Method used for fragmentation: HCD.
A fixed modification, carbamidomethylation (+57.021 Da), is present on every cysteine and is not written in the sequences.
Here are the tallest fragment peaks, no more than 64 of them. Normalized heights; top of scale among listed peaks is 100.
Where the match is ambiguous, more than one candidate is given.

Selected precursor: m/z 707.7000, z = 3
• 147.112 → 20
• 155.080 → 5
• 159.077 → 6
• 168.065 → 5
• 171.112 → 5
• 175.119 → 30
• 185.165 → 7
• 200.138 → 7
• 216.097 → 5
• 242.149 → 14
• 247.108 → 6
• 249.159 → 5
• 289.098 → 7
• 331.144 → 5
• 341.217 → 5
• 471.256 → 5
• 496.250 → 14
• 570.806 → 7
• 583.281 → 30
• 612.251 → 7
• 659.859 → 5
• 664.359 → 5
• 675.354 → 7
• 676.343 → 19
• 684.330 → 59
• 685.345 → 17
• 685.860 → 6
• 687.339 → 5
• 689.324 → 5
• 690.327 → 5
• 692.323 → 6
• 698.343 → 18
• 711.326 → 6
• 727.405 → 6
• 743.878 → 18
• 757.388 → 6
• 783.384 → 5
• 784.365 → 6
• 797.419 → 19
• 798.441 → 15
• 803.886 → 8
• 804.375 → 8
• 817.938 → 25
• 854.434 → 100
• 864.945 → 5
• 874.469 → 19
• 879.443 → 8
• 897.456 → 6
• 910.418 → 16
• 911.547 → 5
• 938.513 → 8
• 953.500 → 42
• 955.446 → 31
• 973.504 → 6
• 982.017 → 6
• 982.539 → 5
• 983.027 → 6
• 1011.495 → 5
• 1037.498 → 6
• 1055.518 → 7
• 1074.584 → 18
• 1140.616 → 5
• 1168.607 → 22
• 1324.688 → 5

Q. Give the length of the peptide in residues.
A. 20 residues in total.

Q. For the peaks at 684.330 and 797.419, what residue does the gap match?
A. The spacing comes out at 113.089. That corresponds to leucine or isoleucine (L/I), residue mass 113.084.

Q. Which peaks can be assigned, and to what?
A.
mz,ion
175.119,y1
496.250,y4
583.281,y5
684.330,y6
797.419,y7
953.500,y9
817.938,y15^2
874.469,y16^2
938.513,y17^2
982.017,y18^2
159.077,b2
757.388,b7
854.434,b8
1055.518,b10
1168.607,b11
1324.688,b13
973.504,y18-17^2
1037.498,b10-18
1140.616,a11
171.112,internal GI
216.097,internal SQ
242.149,internal QL

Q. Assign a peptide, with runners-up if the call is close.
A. ASSQLNRPNSLVGITSAYSR, 90%